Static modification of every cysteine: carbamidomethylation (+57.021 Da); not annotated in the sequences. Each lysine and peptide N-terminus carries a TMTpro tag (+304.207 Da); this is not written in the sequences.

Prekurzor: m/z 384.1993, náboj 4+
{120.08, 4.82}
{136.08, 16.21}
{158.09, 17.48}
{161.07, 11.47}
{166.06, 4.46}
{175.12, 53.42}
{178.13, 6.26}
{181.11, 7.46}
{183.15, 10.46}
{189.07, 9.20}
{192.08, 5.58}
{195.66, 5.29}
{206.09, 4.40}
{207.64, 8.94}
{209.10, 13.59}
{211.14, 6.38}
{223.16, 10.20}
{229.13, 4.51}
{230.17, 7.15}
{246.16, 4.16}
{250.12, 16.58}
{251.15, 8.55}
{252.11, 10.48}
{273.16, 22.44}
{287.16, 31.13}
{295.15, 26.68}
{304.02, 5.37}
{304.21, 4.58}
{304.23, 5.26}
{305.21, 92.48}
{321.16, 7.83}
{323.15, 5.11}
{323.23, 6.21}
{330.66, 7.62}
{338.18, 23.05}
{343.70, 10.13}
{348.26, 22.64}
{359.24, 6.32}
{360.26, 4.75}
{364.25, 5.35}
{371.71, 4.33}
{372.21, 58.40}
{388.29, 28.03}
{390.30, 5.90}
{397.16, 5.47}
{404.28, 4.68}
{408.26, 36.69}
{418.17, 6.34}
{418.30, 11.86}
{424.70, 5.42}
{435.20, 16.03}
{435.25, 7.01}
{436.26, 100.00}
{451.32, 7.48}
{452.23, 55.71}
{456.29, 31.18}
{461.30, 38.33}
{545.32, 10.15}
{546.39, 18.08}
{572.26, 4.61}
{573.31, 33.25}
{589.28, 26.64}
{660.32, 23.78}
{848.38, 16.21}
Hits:
  MHLGMAHNYR: 0.99
PTMs: only the fixed ones
Calculated monoisotopic mass: 1532.7665 Da
Precursor error: +1.0 ppm
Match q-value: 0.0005
Termini: one end was not made by the enzyme
Order taken from the database: none
Ion assignments: 136.08 [imm Y], 158.09 [y1-NH3], 161.07 [int. GM-CO], 175.12 [y1], 181.11 [int. AH-CO], 189.07 [int. GM], 209.10 [int. AH], 223.16 [int. HL-CO], 251.15 [int. HL], 252.11 [int. HN], 287.16 [b2++], 295.15 [y4++], 305.21 [intact tag], 323.15 [int. AHN], 330.66 [y5++], 338.18 [y2], 343.70 [b3++], 372.21 [b4++], 397.16 [int. GMAH], 408.26 [a1], 424.70 [y7++], 435.20 [y3-NH3], 436.26 [b1], 452.23 [y3], 545.32 [a2], 572.26 [y4-NH3], 573.31 [b2], 589.28 [y4], 660.32 [y5], 848.38 [y7]

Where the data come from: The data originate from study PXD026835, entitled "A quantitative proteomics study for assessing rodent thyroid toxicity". The sample originates from Rattus norvegicus. Cleavage enzyme: trypsin. Mass spectrometer Q Exactive HF, fragmentation HCD.